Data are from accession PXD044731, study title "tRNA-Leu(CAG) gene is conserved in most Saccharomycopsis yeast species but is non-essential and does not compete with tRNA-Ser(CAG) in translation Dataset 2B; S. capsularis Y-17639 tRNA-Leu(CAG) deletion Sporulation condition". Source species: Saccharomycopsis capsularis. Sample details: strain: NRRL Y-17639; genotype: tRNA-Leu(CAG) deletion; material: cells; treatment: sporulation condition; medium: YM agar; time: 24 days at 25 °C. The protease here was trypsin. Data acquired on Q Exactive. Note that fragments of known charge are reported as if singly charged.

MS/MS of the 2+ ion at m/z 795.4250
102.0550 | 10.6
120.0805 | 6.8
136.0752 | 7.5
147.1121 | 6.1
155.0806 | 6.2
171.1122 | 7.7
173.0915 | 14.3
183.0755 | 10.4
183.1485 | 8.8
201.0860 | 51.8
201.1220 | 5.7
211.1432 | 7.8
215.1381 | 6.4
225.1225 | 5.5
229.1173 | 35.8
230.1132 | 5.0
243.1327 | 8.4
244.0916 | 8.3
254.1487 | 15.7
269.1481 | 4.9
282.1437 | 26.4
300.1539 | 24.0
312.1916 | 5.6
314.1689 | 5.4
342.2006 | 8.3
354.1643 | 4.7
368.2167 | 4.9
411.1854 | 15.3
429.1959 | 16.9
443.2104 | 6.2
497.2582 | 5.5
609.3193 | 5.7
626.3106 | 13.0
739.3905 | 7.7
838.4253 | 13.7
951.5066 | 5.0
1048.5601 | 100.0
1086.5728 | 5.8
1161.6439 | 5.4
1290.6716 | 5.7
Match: EAVELPLTQADLYK - very strong
Molecular formula: C72H116N16O24 | Calculated mass: 1588.8348 Da | Cleavages seen: 8 of 13 | Precursor neutral mass: 1588.835 Da | Residues the ladder does not order: E1-A2, T8-Q9, A10-Y13
Identified fragments: a(1)+ 102.0550; immonium Y 136.0752; y(1)+ 147.1121; int AV 171.1122; a(2)+ 173.0915; b(2)-H2O+ 183.0755; int LP-CO 183.1485; b(2)+ 201.0860; int VE-CO 201.1220; int LP 211.1432; int LT 215.1381; int EL-H2O 225.1225; int VE 229.1173; int TQ 230.1132; int EL 243.1327; b(3)-H2O+ 282.1437; b(3)+ 300.1539; int PLT 312.1916; int VEL 342.2006; b(4)-H2O+ 411.1854; b(4)+ 429.1959; y(5)+ 609.3193; int PLTQAD 626.3106; y(7)+ 838.4253; y(8)+ 951.5066; y(9)+ 1048.5601; y(10)+ 1161.6439